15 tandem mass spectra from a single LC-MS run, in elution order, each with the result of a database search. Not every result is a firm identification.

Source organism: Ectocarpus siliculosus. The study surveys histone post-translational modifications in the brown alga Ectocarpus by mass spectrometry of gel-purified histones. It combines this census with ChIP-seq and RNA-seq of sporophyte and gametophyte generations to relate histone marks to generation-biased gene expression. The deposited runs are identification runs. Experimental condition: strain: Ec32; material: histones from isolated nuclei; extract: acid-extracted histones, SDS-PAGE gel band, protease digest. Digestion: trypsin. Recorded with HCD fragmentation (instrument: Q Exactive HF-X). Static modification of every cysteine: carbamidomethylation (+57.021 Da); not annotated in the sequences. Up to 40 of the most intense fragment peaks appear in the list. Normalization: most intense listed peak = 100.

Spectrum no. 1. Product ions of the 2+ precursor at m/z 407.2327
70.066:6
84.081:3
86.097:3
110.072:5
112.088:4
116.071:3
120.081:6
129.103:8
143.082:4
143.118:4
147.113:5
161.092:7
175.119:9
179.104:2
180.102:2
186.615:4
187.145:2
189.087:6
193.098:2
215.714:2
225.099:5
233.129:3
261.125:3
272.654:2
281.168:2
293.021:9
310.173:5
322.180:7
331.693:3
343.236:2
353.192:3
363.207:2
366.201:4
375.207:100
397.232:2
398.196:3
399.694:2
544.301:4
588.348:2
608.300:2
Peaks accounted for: none
Proposed sequence: unassigned

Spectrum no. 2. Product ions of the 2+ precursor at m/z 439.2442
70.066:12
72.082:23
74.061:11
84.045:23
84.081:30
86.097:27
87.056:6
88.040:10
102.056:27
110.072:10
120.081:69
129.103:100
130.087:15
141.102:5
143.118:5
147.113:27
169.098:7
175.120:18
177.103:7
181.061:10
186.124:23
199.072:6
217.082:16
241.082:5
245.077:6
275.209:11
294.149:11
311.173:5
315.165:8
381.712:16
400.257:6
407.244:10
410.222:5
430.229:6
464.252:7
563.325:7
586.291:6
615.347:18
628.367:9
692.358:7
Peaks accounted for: 72.082: Imm-V, 84.045: Imm-E-H2O, 84.081: Imm-K-NH3, 86.097: Imm-L/I, 102.056: Imm-E, 129.103: y(1)-H2O, 130.087: y(1)-NH3, 147.113: y(1), 169.098: b(2)-NH3, 186.124: b(2), 294.149: y(2), 315.165: b(3), 400.257: y(4)-CH4SO, 407.244: parent-CH4SO^2, 464.252: y(4), 563.325: y(5), 628.367: y(6)-CH4SO, 692.358: y(6)
Proposed sequence: GKEVGIM[+15.9949]K, highly likely, 90%
Modified residues: oxidation on M7; Chemical formula: C37H68N10O12S; Mass error: -0.0 ppm; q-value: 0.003

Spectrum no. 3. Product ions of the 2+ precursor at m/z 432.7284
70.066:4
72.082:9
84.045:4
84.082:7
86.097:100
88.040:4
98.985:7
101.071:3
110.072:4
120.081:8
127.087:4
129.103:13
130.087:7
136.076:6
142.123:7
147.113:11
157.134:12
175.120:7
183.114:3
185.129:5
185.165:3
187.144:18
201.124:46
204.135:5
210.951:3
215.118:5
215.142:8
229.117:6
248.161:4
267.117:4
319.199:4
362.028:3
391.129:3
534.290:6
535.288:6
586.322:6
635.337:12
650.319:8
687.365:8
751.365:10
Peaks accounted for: 84.045: Imm-Q-NH3, 84.082: Imm-K-NH3, 86.097: Imm-L/I, 88.040: Imm-D, 101.071: Imm-Q, 129.103: y(1)-H2O, 130.087: y(1)-NH3, 147.113: y(1), 187.144: a(2), 215.142: b(2), 391.129: internal DM[+15.9949]Q, 535.288: y(4), 586.322: y(5)-CH4SO, 650.319: y(5), 687.365: y(6)-CH4SO, 751.365: y(6)
Proposed sequence: ITDM[+15.9949]QLK, more likely than not, 75%; alternatively DLTSQATK isolated at M+1, less likely, 5%
Another sequence also explains some of the peaks.

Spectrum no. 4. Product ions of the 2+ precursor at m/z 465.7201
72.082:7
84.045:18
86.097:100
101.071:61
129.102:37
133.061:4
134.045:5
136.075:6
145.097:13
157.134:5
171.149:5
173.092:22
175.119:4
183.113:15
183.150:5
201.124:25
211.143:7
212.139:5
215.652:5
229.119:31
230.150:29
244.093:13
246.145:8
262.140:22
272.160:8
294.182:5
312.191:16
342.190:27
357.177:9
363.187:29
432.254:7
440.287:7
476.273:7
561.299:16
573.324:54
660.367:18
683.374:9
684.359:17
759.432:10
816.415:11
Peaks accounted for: none
Proposed sequence: none found

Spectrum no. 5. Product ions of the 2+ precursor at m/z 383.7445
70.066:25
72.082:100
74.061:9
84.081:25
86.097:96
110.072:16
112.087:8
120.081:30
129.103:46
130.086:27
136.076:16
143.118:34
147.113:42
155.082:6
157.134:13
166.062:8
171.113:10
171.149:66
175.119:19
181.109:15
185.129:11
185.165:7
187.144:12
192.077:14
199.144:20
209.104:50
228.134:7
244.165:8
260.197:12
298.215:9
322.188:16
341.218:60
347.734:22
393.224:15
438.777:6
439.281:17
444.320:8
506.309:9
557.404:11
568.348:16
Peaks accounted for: 70.066: Imm-P, 72.082: Imm-V, 84.081: Imm-K-NH3, 86.097: Imm-L/I, 129.103: y(1)-H2O, 130.086: y(1)-NH3, 147.113: y(1), 171.149: a(2), 199.144: b(2), 228.134: y(4)^2, 244.165: y(2), 341.218: y(3), 568.348: y(5)
Proposed sequence: VVLNPPK, highly likely, 90%
Modified residues: none; Chemical formula: C36H63N9O9; Mass error: -0.6 ppm; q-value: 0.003

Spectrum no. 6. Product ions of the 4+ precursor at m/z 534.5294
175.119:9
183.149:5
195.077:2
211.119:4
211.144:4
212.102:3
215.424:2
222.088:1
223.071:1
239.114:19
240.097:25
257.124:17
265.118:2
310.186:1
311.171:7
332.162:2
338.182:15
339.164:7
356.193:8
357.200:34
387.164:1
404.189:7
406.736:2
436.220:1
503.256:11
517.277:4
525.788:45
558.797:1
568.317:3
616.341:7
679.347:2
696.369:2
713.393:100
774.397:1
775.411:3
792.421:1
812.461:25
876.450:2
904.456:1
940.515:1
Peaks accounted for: none
Proposed sequence: unidentified
Part of the spectrum fits: QQVPLVNDR (2+), giving 175.119: y(1), 257.124: b(2), 356.193: b(3), 404.189: y(3), 503.256: y(4), 616.341: y(5), 713.393: y(6), 812.461: y(7), 940.515: y(8)

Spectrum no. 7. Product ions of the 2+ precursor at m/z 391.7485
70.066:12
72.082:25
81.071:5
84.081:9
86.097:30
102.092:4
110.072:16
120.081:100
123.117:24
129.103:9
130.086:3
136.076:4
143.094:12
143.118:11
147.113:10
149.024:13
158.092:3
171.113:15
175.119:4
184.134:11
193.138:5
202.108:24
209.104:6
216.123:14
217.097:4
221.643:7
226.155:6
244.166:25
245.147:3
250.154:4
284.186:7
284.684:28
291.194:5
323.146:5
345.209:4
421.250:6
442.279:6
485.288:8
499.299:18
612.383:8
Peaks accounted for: 70.066: Imm-P, 72.082: Imm-V, 86.097: Imm-L/I, 143.118: a(2), 158.092: y(1)-NH3, 171.113: b(2), 175.119: y(1), 221.643: y(4)^2, 250.154: y(5)^2, 442.279: y(4), 499.299: y(5), 612.383: y(6)
Proposed sequence: VAIGPLGR, more likely than not, 70%

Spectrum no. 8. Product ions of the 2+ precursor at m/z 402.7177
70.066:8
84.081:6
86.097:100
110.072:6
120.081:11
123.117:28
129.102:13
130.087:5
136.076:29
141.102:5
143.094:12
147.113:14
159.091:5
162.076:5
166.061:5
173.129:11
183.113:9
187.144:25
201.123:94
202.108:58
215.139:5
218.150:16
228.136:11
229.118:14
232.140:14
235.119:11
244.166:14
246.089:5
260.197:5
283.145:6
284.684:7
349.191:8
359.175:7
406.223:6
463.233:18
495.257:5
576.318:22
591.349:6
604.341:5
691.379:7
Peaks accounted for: 84.081: Imm-K-NH3, 86.097: Imm-L/I, 129.102: y(1)-H2O, 130.087: y(1)-NH3, 147.113: y(1), 201.123: a(2), 218.150: y(2), 228.136: internal IN, 229.118: b(2), 246.089: internal NM, 349.191: y(3), 359.175: internal INM, 463.233: y(4), 576.318: y(5)
Proposed sequence: DLINMAK, highly likely, 90%
Modified residues: none; Chemical formula: C34H61N9O11S; Mass error: -0.3 ppm; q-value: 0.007

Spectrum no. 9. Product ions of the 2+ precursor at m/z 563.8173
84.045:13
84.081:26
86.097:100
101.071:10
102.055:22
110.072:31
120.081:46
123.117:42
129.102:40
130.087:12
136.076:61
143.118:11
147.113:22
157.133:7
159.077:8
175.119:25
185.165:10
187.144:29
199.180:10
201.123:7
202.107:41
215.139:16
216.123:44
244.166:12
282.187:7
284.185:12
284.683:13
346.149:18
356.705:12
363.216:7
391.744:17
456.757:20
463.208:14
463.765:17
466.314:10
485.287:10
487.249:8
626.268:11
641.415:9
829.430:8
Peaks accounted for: none
Proposed sequence: not identified

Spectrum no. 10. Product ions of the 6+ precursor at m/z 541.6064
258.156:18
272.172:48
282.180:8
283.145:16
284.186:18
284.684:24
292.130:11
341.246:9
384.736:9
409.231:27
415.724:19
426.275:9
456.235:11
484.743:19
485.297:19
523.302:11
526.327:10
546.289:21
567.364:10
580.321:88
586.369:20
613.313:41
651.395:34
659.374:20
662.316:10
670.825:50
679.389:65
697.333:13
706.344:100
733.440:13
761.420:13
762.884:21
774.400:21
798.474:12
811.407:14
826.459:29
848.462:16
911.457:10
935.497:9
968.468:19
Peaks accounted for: none
Proposed sequence: not identified
Part of the spectrum fits: RTPPAGVFYQGWSATPIANGSLGHDIHHPR (6+), giving 258.156: b(2), 272.172: y(2), 409.231: y(3), 523.302: b(5), 546.289: y(4), 580.321: b(6), 659.374: y(5), 679.389: b(7), 774.400: y(6), 826.459: b(8), 911.457: y(7)

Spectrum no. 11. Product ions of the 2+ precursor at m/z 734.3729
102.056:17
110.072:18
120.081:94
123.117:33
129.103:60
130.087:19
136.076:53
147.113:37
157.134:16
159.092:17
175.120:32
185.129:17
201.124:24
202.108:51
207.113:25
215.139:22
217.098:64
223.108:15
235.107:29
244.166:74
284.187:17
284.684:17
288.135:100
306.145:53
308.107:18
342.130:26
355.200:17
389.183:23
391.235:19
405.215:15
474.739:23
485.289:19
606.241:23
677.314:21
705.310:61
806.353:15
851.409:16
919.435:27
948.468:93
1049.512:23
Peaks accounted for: none
Proposed sequence: no confident match

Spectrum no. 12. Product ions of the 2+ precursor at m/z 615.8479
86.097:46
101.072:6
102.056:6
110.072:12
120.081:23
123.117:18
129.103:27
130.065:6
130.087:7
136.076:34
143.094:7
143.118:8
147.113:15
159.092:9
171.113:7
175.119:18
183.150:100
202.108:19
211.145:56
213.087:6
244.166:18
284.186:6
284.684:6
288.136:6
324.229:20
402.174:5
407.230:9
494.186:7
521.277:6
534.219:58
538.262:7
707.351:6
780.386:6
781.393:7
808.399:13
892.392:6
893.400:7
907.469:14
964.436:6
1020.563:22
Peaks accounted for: none
Proposed sequence: unidentified

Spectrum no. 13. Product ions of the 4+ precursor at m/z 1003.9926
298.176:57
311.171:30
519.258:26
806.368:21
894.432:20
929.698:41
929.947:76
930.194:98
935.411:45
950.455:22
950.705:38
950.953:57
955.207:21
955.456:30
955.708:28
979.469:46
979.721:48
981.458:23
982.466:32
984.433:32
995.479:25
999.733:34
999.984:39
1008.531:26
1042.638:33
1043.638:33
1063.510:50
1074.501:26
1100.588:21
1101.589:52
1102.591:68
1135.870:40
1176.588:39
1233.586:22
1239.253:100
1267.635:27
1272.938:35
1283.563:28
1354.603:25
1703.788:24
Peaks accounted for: none
Proposed sequence: unassigned

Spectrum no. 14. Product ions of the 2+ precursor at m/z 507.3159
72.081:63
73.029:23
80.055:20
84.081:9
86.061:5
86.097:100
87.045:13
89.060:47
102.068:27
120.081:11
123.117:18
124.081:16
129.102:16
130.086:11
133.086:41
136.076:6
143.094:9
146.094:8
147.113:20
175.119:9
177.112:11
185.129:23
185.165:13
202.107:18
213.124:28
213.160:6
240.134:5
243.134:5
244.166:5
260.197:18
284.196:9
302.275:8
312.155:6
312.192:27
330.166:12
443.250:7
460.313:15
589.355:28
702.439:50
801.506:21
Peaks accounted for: 84.081: Imm-K-NH3, 86.097: Imm-L/I, 129.102: y(1)-H2O, 130.086: y(1)-NH3, 147.113: y(1), 260.197: y(2), 312.155: b(3)-H2O, 312.192: internal PIT, 330.166: b(3), 443.250: b(4)
Proposed sequence: SLELPITLK, more likely than not, 70%

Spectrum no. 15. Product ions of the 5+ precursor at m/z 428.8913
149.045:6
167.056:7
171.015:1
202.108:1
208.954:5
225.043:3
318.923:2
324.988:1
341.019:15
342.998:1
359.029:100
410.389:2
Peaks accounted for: none
Proposed sequence: no confident match